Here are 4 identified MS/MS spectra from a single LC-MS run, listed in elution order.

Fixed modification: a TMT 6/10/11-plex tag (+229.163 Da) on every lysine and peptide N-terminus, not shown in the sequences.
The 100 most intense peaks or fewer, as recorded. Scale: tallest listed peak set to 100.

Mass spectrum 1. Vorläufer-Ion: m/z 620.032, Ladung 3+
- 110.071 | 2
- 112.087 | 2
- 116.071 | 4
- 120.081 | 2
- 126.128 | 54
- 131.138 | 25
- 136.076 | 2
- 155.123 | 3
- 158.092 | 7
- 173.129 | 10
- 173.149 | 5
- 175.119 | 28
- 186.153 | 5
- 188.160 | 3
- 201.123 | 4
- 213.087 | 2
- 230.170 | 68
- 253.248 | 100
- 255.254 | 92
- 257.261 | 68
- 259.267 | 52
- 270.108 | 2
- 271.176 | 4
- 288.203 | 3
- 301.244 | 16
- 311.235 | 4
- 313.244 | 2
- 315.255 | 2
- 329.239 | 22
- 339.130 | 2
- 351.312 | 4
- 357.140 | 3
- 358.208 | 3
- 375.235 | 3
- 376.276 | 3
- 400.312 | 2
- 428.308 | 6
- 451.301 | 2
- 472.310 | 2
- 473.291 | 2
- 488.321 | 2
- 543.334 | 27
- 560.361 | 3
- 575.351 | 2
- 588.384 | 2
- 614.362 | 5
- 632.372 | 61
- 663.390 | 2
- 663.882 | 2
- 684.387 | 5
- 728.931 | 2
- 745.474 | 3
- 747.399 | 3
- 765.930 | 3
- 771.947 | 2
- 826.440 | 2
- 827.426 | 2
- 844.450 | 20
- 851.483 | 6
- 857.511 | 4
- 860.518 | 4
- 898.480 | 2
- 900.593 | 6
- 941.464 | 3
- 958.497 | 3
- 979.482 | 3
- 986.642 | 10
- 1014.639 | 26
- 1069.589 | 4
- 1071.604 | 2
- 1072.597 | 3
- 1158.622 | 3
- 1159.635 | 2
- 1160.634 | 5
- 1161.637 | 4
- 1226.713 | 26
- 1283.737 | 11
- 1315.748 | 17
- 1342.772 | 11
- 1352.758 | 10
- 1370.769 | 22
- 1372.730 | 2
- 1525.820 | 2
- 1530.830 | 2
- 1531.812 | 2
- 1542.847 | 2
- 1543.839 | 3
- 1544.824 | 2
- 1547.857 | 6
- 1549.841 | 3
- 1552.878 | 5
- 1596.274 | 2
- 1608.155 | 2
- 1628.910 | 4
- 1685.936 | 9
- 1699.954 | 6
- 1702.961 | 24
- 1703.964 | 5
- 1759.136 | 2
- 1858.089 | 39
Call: VVDKNPDGSISIR
Certainty: near certain, 99%
PTMs: only the fixed ones
Fragment assignments:
mz,ion
112.087,R-NH3 immonium
126.128,reporter
131.138,reporter
158.092,y1-NH3
175.119,y1
230.170,whole tag
270.108,PDG internal
271.176,y2-NH3
288.203,y2
301.244,a1
329.239,b1
357.140,PDGS internal
358.208,y3-NH3
375.235,y3
400.312,a2
428.308,b2
488.321,y4
543.334,b3
575.351,y5
614.362,prec-NH3^3
632.372,y6
684.387,DKNP internal
747.399,y7
826.440,y8-H2O
827.426,y8-NH3
844.450,y8
900.593,b4
941.464,y9-NH3
958.497,y9
986.642,a5
1014.639,b5
1226.713,b7
1283.737,b8
1315.748,y10
1342.772,a9
1352.758,b9-H2O
1370.769,b9
1552.878,b11-H2O
1858.089,prec

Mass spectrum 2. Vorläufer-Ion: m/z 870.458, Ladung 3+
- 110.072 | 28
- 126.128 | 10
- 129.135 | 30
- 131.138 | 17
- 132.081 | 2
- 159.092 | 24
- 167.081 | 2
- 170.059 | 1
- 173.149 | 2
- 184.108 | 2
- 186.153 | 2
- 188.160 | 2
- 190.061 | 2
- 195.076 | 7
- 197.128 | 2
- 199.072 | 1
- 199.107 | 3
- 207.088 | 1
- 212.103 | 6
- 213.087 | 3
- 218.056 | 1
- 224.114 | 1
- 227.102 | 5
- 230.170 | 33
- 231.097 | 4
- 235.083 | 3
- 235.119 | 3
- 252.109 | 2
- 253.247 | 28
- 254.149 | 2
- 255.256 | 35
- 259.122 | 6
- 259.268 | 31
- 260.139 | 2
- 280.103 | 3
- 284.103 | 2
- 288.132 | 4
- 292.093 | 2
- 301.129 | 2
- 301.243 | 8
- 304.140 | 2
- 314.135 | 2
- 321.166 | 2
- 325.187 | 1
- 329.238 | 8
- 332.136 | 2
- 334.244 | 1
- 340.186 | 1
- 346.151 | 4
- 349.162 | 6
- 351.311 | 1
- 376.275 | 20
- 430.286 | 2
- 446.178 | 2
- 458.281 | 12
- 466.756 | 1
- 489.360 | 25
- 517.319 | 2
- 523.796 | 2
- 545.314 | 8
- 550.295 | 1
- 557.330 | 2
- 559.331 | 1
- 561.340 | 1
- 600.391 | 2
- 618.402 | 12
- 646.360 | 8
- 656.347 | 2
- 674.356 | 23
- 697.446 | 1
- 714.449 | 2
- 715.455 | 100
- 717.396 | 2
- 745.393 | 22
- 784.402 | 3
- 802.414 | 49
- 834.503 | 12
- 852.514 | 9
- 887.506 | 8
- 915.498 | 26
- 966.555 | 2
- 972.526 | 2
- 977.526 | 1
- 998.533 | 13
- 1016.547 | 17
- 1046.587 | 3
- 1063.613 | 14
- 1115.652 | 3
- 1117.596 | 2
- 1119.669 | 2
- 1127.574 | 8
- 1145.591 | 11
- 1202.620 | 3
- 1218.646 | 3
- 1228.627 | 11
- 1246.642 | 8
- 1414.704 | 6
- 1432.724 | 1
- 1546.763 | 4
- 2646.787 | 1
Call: VESEAGLTETWNPNHPELK
Certainty: near certain, 99%
PTMs: only the fixed ones
Fragment assignments:
mz,ion
110.072,H immonium
126.128,reporter
129.135,reporter
131.138,reporter
159.092,W immonium
184.108,NP-CO internal
199.107,PE-CO internal
212.103,NP internal
213.087,TE-H2O internal
224.114,NH-CO internal
227.102,PE internal
230.170,whole tag
231.097,TE internal
235.119,HP internal
252.109,NH internal
260.139,TW-CO internal
288.132,TW internal
301.129,WN internal
301.243,a1
329.238,b1
340.186,PEL internal
349.162,PNH internal
376.275,y1
430.286,a2
458.281,b2
489.360,y2
517.319,a3
523.796,y7-NH3^2
545.314,b3
600.391,y3-H2O
618.402,y3
646.360,a4
656.347,b4-H2O
674.356,b4
697.446,y4-H2O
715.455,y4
717.396,a5
745.393,b5
784.402,b6-H2O
802.414,b6
834.503,y5-H2O
852.514,y5
887.506,a7
915.498,b7
966.555,y6
998.533,b8-H2O
1016.547,b8
1046.587,y7-NH3
1063.613,y7
1117.596,a9
1127.574,b9-H2O
1145.591,b9
1218.646,a10
1228.627,b10-H2O
1246.642,b10
1414.704,b11-H2O
1432.724,b11
1546.763,b12

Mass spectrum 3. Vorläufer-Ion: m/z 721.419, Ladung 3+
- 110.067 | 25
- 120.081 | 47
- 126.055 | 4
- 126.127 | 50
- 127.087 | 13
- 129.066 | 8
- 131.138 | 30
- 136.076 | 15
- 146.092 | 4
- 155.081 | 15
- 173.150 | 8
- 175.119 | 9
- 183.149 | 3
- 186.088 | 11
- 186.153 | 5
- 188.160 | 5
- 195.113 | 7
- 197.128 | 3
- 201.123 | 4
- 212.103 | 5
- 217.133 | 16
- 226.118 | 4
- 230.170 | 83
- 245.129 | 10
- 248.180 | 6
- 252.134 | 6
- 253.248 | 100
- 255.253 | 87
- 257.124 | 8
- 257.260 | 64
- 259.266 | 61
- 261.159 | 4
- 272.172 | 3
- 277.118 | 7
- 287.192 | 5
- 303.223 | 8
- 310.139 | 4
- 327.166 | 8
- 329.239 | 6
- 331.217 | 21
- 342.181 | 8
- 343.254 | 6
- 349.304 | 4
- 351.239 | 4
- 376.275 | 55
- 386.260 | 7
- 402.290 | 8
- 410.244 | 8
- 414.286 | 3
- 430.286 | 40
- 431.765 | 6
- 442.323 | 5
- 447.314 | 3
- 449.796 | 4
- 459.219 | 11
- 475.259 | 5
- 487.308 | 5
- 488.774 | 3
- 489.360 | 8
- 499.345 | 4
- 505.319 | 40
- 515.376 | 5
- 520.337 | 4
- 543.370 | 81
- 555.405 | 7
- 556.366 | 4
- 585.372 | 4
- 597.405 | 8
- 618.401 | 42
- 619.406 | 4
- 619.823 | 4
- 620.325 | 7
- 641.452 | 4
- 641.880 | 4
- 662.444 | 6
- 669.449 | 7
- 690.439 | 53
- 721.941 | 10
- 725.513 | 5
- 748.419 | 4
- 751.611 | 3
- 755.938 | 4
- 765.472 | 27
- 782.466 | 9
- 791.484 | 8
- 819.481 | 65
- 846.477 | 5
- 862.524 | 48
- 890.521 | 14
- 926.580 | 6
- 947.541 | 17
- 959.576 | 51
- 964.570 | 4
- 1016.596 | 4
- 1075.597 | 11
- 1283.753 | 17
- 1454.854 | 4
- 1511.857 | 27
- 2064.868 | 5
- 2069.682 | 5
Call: TVLFEAGQAGPPFLEK
Certainty: very likely, 90%
PTMs: only the fixed ones
Fragment assignments:
mz,ion
120.081,F immonium
126.127,reporter
127.087,GP-CO internal
129.066,AG internal
131.138,reporter
155.081,GP internal
186.088,GQ internal
195.113,PP internal
217.133,PF-CO internal
226.118,AGP internal
230.170,whole tag
245.129,PF internal
252.134,GPP internal
257.124,AGQ internal
261.159,LF internal
277.118,FE internal
303.223,a1
331.217,b1
342.181,PPF internal
376.275,y1
402.290,a2
430.286,b2
431.765,y5^2
487.308,y2-H2O
505.319,y2
515.376,a3
543.370,b3
618.401,y3
619.406,y3 iso1
662.444,a4
690.439,b4
765.472,y4
791.484,a5
819.481,b5
862.524,y5
890.521,b6
947.541,b7
959.576,y6
1016.596,y7
1075.597,b8

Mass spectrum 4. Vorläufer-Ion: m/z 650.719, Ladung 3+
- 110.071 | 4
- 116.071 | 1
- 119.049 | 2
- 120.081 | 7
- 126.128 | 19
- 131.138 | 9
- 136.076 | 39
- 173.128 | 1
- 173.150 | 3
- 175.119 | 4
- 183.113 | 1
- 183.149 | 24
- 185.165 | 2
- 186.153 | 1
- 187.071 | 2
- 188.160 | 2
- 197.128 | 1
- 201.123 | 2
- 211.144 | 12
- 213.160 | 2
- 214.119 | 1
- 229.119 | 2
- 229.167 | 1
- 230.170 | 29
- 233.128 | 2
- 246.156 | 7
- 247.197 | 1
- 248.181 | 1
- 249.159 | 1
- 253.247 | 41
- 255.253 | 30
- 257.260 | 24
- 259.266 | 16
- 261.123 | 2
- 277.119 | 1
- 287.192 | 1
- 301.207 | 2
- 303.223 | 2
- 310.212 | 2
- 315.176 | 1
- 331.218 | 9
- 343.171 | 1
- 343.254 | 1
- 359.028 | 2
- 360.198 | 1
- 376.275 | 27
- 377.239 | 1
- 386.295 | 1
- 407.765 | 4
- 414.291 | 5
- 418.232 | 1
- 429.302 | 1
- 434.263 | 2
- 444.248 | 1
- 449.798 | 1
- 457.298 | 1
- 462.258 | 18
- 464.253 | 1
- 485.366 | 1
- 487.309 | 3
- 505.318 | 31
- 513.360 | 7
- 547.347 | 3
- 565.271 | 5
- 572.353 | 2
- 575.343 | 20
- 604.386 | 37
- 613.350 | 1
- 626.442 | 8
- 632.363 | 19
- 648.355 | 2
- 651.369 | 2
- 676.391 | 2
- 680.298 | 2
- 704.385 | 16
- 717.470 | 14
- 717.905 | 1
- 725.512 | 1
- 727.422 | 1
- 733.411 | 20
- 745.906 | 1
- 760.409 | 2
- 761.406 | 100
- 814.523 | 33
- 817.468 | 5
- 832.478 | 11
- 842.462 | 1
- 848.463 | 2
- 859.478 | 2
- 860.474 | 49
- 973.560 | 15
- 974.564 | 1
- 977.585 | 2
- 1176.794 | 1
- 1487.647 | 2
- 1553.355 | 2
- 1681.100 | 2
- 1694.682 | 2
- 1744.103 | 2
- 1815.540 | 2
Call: TMLGEVLYPLVEK
Certainty: near certain, 99%
PTMs: only the fixed ones
Fragment assignments:
mz,ion
126.128,reporter
131.138,reporter
136.076,Y immonium
183.149,PL-CO internal
185.165,VL-CO internal
187.071,GE internal
201.123,EV-CO internal
211.144,PL internal
213.160,VL internal
229.119,EV internal
230.170,whole tag
233.128,YP-CO internal
261.123,YP internal
303.223,a1
310.212,PLV internal
331.218,b1
376.275,y1
407.765,y5^2
434.263,a2
444.248,b2-H2O
462.258,b2
487.309,y2-H2O
505.318,y2
547.347,a3
575.343,b3
604.386,y3
632.363,b4
717.470,y4
733.411,a5
761.406,b5
814.523,y5
832.478,a6
842.462,b6-H2O
860.474,b6
973.560,b7
974.564,b7 iso1
977.585,y6

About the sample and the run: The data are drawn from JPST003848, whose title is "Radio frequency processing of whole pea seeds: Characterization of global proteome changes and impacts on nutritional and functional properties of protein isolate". Sample: Lathyrus oleraceus subsp. oleraceus. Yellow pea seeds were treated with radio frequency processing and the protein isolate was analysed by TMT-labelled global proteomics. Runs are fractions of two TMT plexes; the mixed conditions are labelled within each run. Proteins were subjected to digestion with trypsin. Instrument for these spectra: Q Exactive.